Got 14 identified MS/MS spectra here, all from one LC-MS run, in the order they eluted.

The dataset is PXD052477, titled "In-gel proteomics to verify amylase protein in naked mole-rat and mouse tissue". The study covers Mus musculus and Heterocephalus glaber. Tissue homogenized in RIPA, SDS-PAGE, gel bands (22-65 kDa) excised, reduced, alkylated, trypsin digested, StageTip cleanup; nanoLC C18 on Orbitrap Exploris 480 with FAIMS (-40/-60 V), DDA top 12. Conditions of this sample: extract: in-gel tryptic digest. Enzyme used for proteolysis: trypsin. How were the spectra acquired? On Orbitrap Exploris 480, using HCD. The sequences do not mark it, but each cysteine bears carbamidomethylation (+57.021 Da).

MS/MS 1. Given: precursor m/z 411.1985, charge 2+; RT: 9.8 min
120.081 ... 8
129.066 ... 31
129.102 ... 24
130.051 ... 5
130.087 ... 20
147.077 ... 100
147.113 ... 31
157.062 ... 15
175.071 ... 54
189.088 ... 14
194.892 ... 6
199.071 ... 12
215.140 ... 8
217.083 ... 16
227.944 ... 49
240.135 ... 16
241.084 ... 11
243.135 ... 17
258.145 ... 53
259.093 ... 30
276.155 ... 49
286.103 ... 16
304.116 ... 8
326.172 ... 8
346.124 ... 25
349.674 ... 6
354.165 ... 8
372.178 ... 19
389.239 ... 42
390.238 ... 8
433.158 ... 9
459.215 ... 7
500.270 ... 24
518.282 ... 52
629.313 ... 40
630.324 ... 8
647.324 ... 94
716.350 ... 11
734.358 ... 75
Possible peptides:
1. SSEEIEK (confidence 99%)
Elemental formula: C33H56N8O16
Mass error: +1.2 ppm
Ions assigned:
| m/z | ion |
|---|---|
| 147.113 | y1+ |
| 276.155 | y2+ |
| 389.239 | y3+ |
| 518.282 | y4+ |
| 647.324 | y5+ |
| 734.358 | y6+ |
| 175.071 | b2+ |
| 304.116 | b3+ |
| 433.158 | b4+ |
| 129.102 | y1-H2O+ |
| 130.087 | y1-NH3+ |
| 258.145 | y2-H2O+ |
| 500.270 | y4-H2O+ |
| 629.313 | y5-H2O+ |
| 716.350 | y6-H2O+ |
| 157.062 | b2-H2O+ |
| 286.103 | b3-H2O+ |
| 147.077 | a2+ |
| 189.088 | internal-SE-CO |
| 199.071 | internal-SE-H2O |
| 215.140 | internal-EI-CO |
| 217.083 | internal-SE |
| 241.084 | internal-EE-H2O |
| 243.135 | internal-EI |
| 259.093 | internal-EE |
| 346.124 | internal-SEE |
| 354.165 | internal-EEI-H2O |
| 372.178 | internal-EEI |

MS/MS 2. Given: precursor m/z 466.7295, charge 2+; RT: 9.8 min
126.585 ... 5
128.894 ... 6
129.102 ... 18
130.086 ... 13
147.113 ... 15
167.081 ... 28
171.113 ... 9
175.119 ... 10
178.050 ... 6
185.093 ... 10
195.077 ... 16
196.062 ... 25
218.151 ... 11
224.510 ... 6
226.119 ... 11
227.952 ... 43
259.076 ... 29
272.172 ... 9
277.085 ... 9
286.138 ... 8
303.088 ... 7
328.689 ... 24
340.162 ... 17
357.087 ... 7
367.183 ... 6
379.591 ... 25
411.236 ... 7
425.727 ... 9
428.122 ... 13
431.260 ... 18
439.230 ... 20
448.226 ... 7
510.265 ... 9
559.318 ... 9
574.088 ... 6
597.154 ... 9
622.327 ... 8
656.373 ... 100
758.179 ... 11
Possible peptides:
1. EM[Oxidation]PQNVAK (confidence 99%)
Elemental formula: C38H65N11O14S
Mass error: +1.2 ppm
Ions assigned:
| m/z | ion |
|---|---|
| 147.113 | y1+ |
| 218.151 | y2+ |
| 431.260 | y4+ |
| 559.318 | y5+ |
| 656.373 | y6+ |
| 328.689 | y6++ |
| 277.085 | b2+ |
| 129.102 | y1-H2O+ |
| 130.086 | y1-NH3+ |
| 259.076 | b2-H2O+ |
| 340.162 | internal-PQN |
| 439.230 | internal-PQNV |
| 510.265 | internal-PQNVA |

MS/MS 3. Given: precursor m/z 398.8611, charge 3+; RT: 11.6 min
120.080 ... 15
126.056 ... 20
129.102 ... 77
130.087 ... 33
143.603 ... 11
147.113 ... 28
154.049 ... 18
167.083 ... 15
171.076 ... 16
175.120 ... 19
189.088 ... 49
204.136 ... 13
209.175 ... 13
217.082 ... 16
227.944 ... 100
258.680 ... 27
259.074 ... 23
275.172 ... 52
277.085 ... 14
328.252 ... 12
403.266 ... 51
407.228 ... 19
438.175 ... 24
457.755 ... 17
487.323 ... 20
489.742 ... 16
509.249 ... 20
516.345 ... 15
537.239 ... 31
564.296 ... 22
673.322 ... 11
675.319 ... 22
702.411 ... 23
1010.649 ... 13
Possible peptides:
1. SEM[Oxidation]EADIKAGK (confidence 99%)
Elemental formula: C48H83N13O20S
Mass error: +1.4 ppm
Ions assigned:
| m/z | ion |
|---|---|
| 147.113 | y1+ |
| 204.136 | y2+ |
| 275.172 | y3+ |
| 403.266 | y4+ |
| 516.345 | y5+ |
| 258.680 | y5++ |
| 702.411 | y7+ |
| 489.742 | y9++ |
| 217.082 | b2+ |
| 129.102 | y1-H2O+ |
| 130.087 | y1-NH3+ |
| 407.228 | y8-H2O++ |
| 189.088 | a2+ |

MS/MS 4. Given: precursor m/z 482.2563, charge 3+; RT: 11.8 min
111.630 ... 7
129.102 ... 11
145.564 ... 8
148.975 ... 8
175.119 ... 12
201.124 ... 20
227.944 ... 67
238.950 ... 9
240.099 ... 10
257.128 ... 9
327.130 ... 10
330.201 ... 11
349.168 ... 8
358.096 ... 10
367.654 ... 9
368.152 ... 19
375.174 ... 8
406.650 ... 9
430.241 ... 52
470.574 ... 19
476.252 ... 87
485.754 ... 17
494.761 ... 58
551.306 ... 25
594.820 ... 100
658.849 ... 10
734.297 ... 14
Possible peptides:
1. QQSLEAEEAKRR (confidence 99%)
Elemental formula: C58H101N21O22
Mass error: +2.8 ppm
Ions assigned:
| m/z | ion |
|---|---|
| 175.119 | y1+ |
| 330.201 | y5++ |
| 430.241 | y7++ |
| 494.761 | y8++ |
| 551.306 | y9++ |
| 594.820 | y10++ |
| 658.849 | y11++ |
| 485.754 | y8-H2O++ |
| 240.099 | b2-NH3+ |
| 327.130 | b3-NH3+ |
| 476.252 | precursor-H2O+++ |
| 201.124 | internal-SL |

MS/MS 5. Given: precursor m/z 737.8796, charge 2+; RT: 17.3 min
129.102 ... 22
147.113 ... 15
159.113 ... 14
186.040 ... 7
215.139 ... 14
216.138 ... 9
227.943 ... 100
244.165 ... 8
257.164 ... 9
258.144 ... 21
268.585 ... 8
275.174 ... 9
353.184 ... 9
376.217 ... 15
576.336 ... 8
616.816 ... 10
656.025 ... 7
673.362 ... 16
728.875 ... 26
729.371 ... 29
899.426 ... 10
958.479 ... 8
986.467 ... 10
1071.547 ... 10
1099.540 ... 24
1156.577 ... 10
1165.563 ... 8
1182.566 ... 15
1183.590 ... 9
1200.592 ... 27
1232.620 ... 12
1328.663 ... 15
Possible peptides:
1. ELQEQRDSLTQK (confidence 99%)
Elemental formula: C60H103N19O24
Mass error: +1.6 ppm
Ions assigned:
| m/z | ion |
|---|---|
| 147.113 | y1+ |
| 275.174 | y2+ |
| 376.217 | y3+ |
| 576.336 | y5+ |
| 1232.620 | y10+ |
| 616.816 | y10++ |
| 673.362 | y11++ |
| 899.426 | b7+ |
| 986.467 | b8+ |
| 1099.540 | b9+ |
| 1200.592 | b10+ |
| 1328.663 | b11+ |
| 129.102 | y1-H2O+ |
| 257.164 | y2-H2O+ |
| 258.144 | y2-NH3+ |
| 958.479 | y8-NH3+ |
| 353.184 | b3-H2O+ |
| 1182.566 | b10-H2O+ |
| 215.139 | a2+ |
| 1071.547 | a9+ |
| 728.875 | precursor-H2O++ |
| 729.371 | precursor-NH3++ |

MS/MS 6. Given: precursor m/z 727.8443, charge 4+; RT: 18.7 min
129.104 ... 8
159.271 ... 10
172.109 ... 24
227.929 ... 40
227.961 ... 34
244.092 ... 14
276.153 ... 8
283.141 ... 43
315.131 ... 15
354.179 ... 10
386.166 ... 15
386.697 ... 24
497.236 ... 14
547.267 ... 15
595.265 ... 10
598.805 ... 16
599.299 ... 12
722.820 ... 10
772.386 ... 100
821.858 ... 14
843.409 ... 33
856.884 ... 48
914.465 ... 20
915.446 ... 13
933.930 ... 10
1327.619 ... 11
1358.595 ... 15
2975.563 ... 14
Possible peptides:
1. AGDAASEEKGKGEGAPDAAPGQAAPQAAEEK (confidence 90%)
Elemental formula: C119H190N36O49
Mass error: -0.0 ppm
Ions assigned:
| m/z | ion |
|---|---|
| 276.153 | y2+ |
| 547.267 | y5+ |
| 772.386 | y7+ |
| 386.697 | y7++ |
| 843.409 | y8+ |
| 914.465 | y9+ |
| 598.805 | y12++ |
| 244.092 | b3+ |
| 315.131 | b4+ |
| 386.166 | b5+ |
| 1358.595 | b15+ |
| 856.884 | b19++ |
| 933.930 | b21++ |
| 129.104 | y1-H2O+ |
| 283.141 | internal-PGQ |
| 354.179 | internal-APGQ |
| 497.236 | internal-PQAAE |

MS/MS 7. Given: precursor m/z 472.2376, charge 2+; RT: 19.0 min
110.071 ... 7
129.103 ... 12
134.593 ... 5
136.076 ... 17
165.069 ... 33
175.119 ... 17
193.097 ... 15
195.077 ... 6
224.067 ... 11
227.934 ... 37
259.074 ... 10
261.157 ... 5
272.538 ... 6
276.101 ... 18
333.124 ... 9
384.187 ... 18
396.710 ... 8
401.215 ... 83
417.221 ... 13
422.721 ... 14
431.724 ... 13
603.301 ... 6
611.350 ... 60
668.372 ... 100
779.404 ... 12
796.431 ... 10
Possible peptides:
1. M[Oxidation]QGPIPER (confidence 99%)
Elemental formula: C39H66N12O13S
Mass error: +1.4 ppm
Ions assigned:
| m/z | ion |
|---|---|
| 175.119 | y1+ |
| 401.215 | y3+ |
| 611.350 | y5+ |
| 668.372 | y6+ |
| 796.431 | y7+ |
| 276.101 | b2+ |
| 333.124 | b3+ |
| 384.187 | y3-NH3+ |
| 779.404 | y7-NH3+ |
| 259.074 | b2-NH3+ |

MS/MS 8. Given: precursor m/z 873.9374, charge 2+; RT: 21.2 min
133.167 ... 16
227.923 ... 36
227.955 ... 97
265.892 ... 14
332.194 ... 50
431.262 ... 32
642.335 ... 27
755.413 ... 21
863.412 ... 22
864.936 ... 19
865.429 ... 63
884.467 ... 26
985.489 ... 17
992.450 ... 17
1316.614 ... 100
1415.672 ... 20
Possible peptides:
1. SRGNVQLETSEDVGQK (confidence 90%)
Elemental formula: C70H119N23O29
Mass error: +3.3 ppm
Ions assigned:
| m/z | ion |
|---|---|
| 332.194 | y3+ |
| 431.262 | y4+ |
| 863.412 | y8+ |
| 992.450 | y9+ |
| 642.335 | b6+ |
| 755.413 | b7+ |
| 884.467 | b8+ |
| 985.489 | b9+ |
| 1316.614 | b12+ |
| 1415.672 | b13+ |
| 864.936 | precursor-H2O++ |
| 865.429 | precursor-NH3++ |

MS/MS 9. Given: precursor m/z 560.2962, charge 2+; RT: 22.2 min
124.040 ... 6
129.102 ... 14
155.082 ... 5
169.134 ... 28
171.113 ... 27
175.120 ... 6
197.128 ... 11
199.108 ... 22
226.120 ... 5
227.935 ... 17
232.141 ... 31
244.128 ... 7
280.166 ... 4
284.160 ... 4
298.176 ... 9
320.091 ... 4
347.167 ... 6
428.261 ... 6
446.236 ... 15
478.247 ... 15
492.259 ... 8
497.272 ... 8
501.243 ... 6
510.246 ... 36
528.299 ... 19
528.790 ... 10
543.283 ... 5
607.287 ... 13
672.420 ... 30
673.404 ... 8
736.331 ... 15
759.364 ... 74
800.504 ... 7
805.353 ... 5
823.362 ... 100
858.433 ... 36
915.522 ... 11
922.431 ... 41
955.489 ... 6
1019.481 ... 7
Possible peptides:
1. GM[Oxidation]DKLIVDGR (confidence 90%)
Elemental formula: C46H82N14O16S
Mass error: +2.2 ppm
Ions assigned:
| m/z | ion |
|---|---|
| 175.120 | y1+ |
| 232.141 | y2+ |
| 347.167 | y3+ |
| 446.236 | y4+ |
| 280.166 | y5++ |
| 800.504 | y7+ |
| 915.522 | y8+ |
| 320.091 | b3+ |
| 497.272 | b5-CH4SO+ |
| 528.299 | precursor-CH4SO++ |
Probably co-isolated: TPVSEDM[Oxidation]LGR, charge 2, m/z 560.77; its peaks: b2+ 199.108, b3+ 298.176, y4+ 492.259, y5+ 607.287, y6+ 736.331, y7+ 823.362, y8+ 922.431, y9+ 1019.481

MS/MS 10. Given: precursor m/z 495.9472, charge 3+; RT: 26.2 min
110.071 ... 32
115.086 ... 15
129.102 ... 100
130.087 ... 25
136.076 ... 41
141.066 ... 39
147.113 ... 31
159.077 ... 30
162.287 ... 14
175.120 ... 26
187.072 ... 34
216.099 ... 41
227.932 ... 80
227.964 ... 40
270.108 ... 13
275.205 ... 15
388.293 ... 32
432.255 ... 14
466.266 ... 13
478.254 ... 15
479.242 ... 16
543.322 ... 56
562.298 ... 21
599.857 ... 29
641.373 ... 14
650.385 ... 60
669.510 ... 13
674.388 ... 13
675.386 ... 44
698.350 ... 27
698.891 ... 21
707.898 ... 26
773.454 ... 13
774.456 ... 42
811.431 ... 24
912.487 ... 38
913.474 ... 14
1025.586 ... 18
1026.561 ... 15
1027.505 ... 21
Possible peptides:
1. ADTLTRPEVDLKK (confidence 99%)
Elemental formula: C64H112N18O22
Mass error: -0.1 ppm
Ions assigned:
| m/z | ion |
|---|---|
| 147.113 | y1+ |
| 275.205 | y2+ |
| 388.293 | y3+ |
| 543.322 | y9++ |
| 599.857 | y10++ |
| 650.385 | y11++ |
| 707.898 | y12++ |
| 187.072 | b2+ |
| 129.102 | y1-H2O+ |
| 130.087 | y1-NH3+ |
| 641.373 | y11-H2O++ |
| 698.891 | y12-H2O++ |
| 270.108 | b3-H2O+ |
| 159.077 | a2+ |

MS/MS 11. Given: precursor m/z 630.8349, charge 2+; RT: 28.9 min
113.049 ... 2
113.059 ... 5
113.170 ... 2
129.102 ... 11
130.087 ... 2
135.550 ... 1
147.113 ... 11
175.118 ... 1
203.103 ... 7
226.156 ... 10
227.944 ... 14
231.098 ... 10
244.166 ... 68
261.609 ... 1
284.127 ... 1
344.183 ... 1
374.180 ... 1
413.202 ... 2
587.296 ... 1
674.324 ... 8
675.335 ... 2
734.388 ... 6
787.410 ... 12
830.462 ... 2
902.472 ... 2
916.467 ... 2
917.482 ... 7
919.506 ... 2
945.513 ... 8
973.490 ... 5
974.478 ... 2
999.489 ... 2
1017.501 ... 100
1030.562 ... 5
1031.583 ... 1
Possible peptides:
1. TEISFRPADPK (confidence 99%)
Elemental formula: C56H89N15O18
Mass error: +3.4 ppm
Ions assigned:
| m/z | ion |
|---|---|
| 147.113 | y1+ |
| 244.166 | y2+ |
| 830.462 | y7+ |
| 917.482 | y8+ |
| 1030.562 | y9+ |
| 231.098 | b2+ |
| 344.183 | b3+ |
| 734.388 | b6+ |
| 902.472 | b8+ |
| 1017.501 | b9+ |
| 129.102 | y1-H2O+ |
| 130.087 | y1-NH3+ |
| 226.156 | y2-H2O+ |
| 413.202 | b4-H2O+ |
| 999.489 | b9-H2O+ |
| 203.103 | a2+ |

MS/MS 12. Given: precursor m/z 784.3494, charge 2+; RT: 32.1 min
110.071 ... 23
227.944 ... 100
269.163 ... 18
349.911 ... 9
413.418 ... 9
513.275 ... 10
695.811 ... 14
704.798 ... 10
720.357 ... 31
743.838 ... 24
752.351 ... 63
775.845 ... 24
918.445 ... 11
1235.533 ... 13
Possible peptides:
1. QRIDEFESM[Oxidation]M[Oxidation]HL (confidence 90%)
Elemental formula: C65H102N18O23S2
Mass error: +2.3 ppm
Ions assigned:
| m/z | ion |
|---|---|
| 269.163 | y2+ |
| 513.275 | b4+ |
| 918.445 | b7+ |
| 1235.533 | b10-CH4SO+ |
| 752.351 | precursor-CH4SO++ |
| 775.845 | precursor-NH3++ |
| 110.071 | imm H |

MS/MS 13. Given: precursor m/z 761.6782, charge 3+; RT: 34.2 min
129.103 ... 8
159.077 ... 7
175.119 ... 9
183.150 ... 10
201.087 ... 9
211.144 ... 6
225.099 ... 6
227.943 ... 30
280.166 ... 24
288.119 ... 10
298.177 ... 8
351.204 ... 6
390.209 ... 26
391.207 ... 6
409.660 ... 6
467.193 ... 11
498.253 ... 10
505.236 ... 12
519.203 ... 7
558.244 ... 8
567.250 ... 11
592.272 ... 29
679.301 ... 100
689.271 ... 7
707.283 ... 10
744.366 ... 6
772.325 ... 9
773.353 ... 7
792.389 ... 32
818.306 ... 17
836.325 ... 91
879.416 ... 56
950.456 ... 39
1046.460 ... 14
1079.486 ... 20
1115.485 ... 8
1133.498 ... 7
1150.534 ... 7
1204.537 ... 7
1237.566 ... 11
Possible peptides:
1. HSFM[Oxidation]STEPLSAEASLSSDSQR (confidence 99%)
Elemental formula: C93H147N27O38S
Mass error: +0.3 ppm
Ions assigned:
| m/z | ion |
|---|---|
| 175.119 | y1+ |
| 390.209 | y3+ |
| 505.236 | y4+ |
| 592.272 | y5+ |
| 679.301 | y6+ |
| 792.389 | y7+ |
| 879.416 | y8+ |
| 950.456 | y9+ |
| 1079.486 | y10+ |
| 1150.534 | y11+ |
| 1237.566 | y12+ |
| 225.099 | b2+ |
| 519.203 | b4+ |
| 707.283 | b6+ |
| 836.325 | b7+ |
| 467.193 | b8++ |
| 1046.460 | b9+ |
| 1133.498 | b10+ |
| 567.250 | b10++ |
| 1204.537 | b11+ |
| 689.271 | b6-H2O+ |
| 772.325 | b7-CH4SO+ |
| 818.306 | b7-H2O+ |
| 409.660 | b7-H2O++ |
| 1115.485 | b10-H2O+ |
| 558.244 | b10-H2O++ |
| 159.077 | internal-SA |
| 183.150 | internal-PL-CO |
| 201.087 | internal-AE |
| 211.144 | internal-PL |
| 280.166 | internal-PLS-H2O |
| 288.119 | internal-SAE |
| 298.177 | internal-PLS |
| 498.253 | internal-PLSAE |

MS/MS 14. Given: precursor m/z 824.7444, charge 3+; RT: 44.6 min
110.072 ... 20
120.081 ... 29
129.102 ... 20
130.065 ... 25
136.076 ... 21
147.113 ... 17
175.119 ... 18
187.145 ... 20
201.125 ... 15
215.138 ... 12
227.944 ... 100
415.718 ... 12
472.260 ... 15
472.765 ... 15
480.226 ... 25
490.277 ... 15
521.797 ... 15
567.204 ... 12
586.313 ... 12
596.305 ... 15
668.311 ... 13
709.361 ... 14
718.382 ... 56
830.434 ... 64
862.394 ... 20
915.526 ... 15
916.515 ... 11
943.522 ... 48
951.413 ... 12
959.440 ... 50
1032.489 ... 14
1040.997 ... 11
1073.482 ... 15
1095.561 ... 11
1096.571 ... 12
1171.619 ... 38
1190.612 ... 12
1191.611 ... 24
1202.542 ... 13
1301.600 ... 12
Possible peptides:
1. GRLYPWGIVEVENPGHCDFVK (confidence 99%)
Elemental formula: C113H166N30O31S
Mass error: +2.3 ppm
Ions assigned:
| m/z | ion |
|---|---|
| 147.113 | y1+ |
| 668.311 | y5+ |
| 862.394 | y7+ |
| 959.440 | y8+ |
| 480.226 | y8++ |
| 1073.482 | y9+ |
| 1202.542 | y10+ |
| 1301.600 | y11+ |
| 490.277 | b4+ |
| 830.434 | b7+ |
| 415.718 | b7++ |
| 943.522 | b8+ |
| 472.260 | b8++ |
| 521.797 | b9++ |
| 1171.619 | b10+ |
| 586.313 | b10++ |
| 129.102 | y1-H2O+ |
| 915.526 | a8+ |
| 567.204 | internal-PGHCD |
| 110.072 | imm H |
| 120.081 | imm F |
| 136.076 | imm Y |
| 472.765 | b8++ M+1 |